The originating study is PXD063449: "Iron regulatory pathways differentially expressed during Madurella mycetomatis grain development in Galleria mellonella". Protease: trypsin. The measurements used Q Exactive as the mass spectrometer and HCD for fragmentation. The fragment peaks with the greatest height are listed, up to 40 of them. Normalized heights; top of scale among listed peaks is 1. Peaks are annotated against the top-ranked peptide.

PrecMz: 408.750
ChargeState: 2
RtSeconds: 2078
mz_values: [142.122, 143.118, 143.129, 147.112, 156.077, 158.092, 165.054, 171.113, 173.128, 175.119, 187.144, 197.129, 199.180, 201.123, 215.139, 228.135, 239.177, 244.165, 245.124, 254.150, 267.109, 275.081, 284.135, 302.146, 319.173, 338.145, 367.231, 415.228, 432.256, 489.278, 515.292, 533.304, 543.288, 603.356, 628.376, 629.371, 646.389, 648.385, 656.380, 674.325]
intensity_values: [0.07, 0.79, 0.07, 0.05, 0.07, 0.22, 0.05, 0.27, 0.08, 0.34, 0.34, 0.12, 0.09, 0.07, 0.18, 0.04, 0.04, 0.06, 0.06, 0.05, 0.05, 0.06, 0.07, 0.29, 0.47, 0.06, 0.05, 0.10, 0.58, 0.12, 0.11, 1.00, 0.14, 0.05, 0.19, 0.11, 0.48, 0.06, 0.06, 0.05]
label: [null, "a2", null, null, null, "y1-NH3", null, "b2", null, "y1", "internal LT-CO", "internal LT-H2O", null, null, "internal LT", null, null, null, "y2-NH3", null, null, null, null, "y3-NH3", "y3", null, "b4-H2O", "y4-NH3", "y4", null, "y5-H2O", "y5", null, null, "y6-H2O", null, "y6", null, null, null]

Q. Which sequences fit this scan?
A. GLLTIGSR - 0.99